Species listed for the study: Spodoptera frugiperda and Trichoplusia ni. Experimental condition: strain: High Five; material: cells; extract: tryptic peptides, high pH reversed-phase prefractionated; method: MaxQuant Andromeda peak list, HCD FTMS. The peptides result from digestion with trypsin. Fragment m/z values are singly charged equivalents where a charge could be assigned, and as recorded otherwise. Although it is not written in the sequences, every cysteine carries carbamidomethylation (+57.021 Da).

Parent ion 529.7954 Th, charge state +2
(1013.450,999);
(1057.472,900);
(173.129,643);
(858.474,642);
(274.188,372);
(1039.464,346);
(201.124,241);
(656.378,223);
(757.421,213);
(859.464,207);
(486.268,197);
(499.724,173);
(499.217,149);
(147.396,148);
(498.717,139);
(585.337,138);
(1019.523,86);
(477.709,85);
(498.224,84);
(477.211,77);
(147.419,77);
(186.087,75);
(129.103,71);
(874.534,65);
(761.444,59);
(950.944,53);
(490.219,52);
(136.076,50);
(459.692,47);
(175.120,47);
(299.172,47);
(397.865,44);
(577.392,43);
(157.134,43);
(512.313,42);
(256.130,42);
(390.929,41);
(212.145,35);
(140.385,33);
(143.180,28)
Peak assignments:
* 175.120 = y1 +R
* 274.188 = y2 +V
* 486.268 = y4 +PD
* 585.337 = y5 +V
* 656.378 = y6 +A
* 757.421 = y7 +T
* 858.474 = y8 +T
* 201.124 = b2 +TV
* 173.129 = a2
Peptide candidates:
1. TVTTAVPDVR | very high
PTMs: none
Elemental formula: C45H79N13O16
Calculated monoisotopic mass: 1057.5768 Da
Explained intensity: 39%
Bonds covered: 7 of 9